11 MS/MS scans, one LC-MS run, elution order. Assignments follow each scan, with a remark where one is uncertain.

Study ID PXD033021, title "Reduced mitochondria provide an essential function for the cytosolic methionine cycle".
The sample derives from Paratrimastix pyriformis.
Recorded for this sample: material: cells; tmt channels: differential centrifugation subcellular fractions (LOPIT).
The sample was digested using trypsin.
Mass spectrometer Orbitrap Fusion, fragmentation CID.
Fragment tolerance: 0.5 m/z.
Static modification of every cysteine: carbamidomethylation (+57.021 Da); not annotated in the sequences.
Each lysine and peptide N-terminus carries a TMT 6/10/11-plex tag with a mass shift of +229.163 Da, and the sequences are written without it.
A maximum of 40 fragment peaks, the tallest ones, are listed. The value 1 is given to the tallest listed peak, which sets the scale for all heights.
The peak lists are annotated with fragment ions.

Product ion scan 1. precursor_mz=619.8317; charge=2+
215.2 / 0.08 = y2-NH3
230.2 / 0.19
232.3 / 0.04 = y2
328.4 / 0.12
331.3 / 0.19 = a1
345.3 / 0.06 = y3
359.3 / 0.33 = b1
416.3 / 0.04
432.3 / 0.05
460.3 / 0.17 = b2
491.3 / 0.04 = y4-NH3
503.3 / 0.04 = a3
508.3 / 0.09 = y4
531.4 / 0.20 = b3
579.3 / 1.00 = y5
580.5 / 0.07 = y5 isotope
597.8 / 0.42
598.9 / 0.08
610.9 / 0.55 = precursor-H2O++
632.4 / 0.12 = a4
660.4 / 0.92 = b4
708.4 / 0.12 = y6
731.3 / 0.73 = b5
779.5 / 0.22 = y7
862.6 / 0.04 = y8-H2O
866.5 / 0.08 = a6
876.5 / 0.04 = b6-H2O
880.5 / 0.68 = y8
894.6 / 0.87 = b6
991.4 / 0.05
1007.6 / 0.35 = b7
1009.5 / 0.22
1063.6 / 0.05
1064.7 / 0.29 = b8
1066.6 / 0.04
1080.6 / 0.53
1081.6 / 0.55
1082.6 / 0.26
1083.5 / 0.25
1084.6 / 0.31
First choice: ETAEAYLGR
Confidence in the match: 99%
Could also be: none
Precursor mass error: -1.4 ppm
Bond coverage: 8 of 8

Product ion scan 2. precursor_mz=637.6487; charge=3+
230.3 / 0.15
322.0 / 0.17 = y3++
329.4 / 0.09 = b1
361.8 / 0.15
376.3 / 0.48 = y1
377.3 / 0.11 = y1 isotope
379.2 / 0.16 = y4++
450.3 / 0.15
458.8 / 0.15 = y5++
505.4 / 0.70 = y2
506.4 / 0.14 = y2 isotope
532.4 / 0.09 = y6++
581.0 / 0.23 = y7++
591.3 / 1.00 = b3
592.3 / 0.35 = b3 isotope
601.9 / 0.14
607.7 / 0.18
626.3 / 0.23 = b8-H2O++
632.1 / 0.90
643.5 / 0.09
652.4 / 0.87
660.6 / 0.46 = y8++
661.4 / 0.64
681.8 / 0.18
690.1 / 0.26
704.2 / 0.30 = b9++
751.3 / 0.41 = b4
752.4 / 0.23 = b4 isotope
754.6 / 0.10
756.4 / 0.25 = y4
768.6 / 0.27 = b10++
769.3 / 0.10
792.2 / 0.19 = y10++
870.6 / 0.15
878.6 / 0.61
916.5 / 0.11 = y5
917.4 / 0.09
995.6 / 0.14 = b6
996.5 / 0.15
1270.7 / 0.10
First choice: VFDCPFCNHEK
Confidence in the match: 99%
Could also be: none
Precursor mass error: +1.2 ppm
Bond coverage: 9 of 10

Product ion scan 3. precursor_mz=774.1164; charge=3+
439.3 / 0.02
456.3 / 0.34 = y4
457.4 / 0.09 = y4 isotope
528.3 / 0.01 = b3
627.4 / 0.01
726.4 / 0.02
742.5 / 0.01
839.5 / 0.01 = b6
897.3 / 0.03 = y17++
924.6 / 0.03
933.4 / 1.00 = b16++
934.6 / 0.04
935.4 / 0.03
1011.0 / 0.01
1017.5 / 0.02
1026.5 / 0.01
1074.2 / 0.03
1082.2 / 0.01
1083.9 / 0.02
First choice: AQVVVIGATNRPNSLDPALR
Confidence in the match: 90%
Could also be: none
Precursor mass error: +2.1 ppm
Bond coverage: 3 of 19

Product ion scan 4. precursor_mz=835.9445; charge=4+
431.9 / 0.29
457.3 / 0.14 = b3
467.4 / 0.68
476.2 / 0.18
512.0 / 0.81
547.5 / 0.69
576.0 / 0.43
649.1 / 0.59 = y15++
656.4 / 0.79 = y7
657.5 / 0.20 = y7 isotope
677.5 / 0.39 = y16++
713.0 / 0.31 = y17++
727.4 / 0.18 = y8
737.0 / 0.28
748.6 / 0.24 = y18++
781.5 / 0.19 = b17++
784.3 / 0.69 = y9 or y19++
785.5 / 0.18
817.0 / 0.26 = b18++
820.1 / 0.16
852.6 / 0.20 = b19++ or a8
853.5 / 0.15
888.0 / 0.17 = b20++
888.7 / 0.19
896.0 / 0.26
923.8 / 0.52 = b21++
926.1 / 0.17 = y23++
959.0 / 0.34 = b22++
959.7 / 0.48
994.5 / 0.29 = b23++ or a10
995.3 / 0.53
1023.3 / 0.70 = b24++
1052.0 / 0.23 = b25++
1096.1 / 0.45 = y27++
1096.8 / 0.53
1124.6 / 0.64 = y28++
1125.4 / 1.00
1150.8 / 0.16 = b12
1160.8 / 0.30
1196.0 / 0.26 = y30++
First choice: LGGPPAGTAAAGPATAAAAAAAAGGPASSLGAPAAGGQR
Confidence in the match: 90%
Could also be: none
Precursor mass error: +0.1 ppm
Bond coverage: 15 of 38

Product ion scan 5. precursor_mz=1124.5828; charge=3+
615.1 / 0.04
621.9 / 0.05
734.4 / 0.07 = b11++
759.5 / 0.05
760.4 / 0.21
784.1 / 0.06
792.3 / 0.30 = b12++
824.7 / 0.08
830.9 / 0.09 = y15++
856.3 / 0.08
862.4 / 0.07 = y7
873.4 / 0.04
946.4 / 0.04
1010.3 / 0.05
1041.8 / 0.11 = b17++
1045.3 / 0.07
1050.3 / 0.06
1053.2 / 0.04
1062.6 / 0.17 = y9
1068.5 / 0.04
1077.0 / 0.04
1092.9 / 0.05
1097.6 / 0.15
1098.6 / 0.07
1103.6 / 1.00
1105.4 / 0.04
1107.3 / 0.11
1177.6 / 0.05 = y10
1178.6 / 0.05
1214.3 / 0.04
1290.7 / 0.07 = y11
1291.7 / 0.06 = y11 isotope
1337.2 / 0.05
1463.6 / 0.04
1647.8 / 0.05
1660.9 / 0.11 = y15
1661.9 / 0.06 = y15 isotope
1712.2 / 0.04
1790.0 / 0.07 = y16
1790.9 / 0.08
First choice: AM[Oxidation]ANRPELLLLDEPTGDLDTVNTEIVMR
Confidence in the match: 90%
Could also be: none
Precursor mass error: -1.5 ppm
Bond coverage: 7 of 27

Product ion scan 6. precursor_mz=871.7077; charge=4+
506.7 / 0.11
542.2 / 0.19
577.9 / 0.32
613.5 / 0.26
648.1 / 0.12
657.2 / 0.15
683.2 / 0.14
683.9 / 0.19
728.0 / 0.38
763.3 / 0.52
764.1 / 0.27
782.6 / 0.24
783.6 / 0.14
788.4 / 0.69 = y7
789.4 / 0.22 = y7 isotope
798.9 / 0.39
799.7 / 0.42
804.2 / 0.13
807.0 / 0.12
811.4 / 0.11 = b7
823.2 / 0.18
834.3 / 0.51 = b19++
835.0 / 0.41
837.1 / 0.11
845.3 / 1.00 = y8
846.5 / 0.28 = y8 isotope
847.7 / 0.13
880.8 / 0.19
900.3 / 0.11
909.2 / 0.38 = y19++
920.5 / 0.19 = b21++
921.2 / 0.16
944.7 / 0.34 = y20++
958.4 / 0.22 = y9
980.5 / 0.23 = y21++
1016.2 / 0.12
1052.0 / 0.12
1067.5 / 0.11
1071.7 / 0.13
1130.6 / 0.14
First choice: ALAVGAVSGGAAASAAAAAATDSVTGGAVLGPSCTAPR
Confidence in the match: 60%
Could also be: anything else (prob. 40%)

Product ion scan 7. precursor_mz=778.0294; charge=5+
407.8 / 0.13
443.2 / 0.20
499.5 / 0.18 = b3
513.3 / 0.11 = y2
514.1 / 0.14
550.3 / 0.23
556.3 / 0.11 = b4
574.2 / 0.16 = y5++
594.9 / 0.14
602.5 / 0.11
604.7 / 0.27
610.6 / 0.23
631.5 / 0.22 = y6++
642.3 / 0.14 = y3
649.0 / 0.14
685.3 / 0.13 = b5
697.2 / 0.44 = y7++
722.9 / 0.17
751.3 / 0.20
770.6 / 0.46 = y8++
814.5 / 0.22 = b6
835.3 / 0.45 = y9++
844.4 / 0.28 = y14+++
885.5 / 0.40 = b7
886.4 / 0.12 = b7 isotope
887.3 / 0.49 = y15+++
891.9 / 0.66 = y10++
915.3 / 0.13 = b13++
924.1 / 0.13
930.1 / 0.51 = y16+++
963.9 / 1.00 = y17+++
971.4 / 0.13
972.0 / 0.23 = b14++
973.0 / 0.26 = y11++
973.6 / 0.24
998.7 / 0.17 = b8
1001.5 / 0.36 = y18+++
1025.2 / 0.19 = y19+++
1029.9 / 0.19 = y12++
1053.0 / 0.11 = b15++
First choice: AVVGEEALTQEDKLYLEFMDKFEHK
Confidence in the match: 99%
Could also be: none
Precursor mass error: +1.6 ppm
Bond coverage: 19 of 24

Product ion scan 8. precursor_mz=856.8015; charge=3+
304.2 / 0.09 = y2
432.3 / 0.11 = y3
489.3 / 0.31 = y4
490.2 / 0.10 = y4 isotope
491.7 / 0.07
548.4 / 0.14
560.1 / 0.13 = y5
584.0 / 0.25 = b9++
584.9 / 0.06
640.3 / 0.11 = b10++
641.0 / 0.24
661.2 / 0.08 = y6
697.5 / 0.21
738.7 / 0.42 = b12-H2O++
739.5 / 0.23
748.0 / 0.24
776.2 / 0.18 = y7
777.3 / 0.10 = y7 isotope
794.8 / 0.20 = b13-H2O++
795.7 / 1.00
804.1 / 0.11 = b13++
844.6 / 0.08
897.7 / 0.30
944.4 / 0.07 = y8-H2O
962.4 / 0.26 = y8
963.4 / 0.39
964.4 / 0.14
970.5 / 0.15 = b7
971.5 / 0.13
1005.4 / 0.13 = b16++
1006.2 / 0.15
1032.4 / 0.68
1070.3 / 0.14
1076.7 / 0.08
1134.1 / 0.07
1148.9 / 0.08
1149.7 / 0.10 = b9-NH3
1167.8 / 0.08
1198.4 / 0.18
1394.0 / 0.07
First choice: AVVIDDQPVLLTLWDTAGQER
Confidence in the match: 90%
Could also be: none
Precursor mass error: +1.1 ppm
Bond coverage: 10 of 20

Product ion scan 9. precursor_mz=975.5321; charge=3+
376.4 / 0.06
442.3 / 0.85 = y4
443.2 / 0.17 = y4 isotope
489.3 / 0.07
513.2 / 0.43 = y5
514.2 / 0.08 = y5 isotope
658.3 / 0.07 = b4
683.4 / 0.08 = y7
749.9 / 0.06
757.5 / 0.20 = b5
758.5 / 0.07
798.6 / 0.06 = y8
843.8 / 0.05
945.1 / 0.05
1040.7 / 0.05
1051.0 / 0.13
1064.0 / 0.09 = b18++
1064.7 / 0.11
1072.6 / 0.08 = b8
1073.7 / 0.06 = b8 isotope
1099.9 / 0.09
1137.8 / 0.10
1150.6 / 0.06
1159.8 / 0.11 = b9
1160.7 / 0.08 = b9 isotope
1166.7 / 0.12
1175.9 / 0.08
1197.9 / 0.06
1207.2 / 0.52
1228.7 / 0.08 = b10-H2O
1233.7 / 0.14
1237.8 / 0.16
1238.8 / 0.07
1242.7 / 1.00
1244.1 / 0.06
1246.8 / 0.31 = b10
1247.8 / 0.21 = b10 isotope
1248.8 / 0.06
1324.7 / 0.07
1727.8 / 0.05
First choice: VDTLVSDLSSPTALQEQLDGLAPGLR
Confidence in the match: 90%
Could also be: none
Precursor mass error: +1.3 ppm
Bond coverage: 9 of 25

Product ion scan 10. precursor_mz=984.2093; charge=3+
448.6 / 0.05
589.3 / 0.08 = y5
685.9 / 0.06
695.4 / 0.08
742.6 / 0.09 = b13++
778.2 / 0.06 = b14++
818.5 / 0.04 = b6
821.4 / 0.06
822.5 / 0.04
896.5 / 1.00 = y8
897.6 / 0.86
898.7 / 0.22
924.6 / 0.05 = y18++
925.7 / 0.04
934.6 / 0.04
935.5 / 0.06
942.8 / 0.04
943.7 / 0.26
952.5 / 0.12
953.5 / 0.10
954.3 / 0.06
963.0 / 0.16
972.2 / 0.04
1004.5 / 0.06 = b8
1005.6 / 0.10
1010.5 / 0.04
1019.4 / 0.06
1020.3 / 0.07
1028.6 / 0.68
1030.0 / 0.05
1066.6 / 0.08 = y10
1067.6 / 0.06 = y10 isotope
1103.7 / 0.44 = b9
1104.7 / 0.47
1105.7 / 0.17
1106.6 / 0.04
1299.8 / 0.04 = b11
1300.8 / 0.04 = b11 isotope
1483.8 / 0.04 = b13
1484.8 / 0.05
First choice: AFADALDAVPVALAENSGLPPIETLAR
Confidence in the match: 90%
Could also be: none
Precursor mass error: +1.6 ppm
Bond coverage: 9 of 26

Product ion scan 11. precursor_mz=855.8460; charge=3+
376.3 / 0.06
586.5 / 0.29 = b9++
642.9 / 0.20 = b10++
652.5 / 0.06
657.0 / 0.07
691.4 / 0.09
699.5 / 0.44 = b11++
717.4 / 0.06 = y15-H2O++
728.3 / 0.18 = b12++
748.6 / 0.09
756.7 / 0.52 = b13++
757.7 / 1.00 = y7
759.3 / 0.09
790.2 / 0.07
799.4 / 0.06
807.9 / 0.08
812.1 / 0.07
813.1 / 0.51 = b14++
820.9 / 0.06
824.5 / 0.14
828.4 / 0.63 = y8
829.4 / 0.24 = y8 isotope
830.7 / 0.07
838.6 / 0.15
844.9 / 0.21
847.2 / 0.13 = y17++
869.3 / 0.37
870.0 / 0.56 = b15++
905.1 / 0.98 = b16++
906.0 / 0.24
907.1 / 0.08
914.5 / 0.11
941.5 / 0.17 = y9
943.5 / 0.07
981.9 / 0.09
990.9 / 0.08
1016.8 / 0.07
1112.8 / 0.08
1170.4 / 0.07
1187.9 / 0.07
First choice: VTQVDTLQGLLGGLLAPSLITAR
Confidence in the match: 90%
Could also be: none
Precursor mass error: +2.2 ppm
Bond coverage: 9 of 22